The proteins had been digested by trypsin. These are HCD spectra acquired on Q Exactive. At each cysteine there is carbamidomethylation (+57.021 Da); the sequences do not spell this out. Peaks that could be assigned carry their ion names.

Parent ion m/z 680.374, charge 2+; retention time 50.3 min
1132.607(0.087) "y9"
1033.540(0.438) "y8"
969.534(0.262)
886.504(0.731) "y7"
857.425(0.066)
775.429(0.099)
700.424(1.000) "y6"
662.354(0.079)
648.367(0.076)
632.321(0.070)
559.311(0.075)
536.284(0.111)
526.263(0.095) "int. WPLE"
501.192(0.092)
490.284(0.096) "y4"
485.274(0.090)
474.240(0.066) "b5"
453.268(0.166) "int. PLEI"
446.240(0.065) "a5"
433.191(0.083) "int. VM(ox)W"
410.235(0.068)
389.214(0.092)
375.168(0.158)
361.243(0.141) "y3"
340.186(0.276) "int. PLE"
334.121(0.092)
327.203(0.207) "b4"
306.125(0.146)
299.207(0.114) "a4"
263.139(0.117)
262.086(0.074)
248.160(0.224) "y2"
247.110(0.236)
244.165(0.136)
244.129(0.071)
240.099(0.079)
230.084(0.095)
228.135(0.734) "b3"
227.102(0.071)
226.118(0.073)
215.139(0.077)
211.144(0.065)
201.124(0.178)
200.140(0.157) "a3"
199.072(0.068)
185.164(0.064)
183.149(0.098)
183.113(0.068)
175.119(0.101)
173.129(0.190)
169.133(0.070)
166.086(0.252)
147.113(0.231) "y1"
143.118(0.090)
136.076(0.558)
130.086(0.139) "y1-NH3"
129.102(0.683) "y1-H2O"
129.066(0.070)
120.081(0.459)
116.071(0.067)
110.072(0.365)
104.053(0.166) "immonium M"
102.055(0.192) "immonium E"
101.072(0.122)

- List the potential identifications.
  - GGIVM(ox)WPLEITK 0.99

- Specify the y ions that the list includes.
  y1, y2, y3, y4, y6, y7, y8 and y9.

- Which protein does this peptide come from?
  Butyryl-CoA:acetate CoA-transferase (ANACAC_01149, B0MC58, Anaerostipes caccae), residues 57 to 68.

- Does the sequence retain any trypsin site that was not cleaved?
  Count: 0.

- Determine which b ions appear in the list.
  b3, b4 and b5.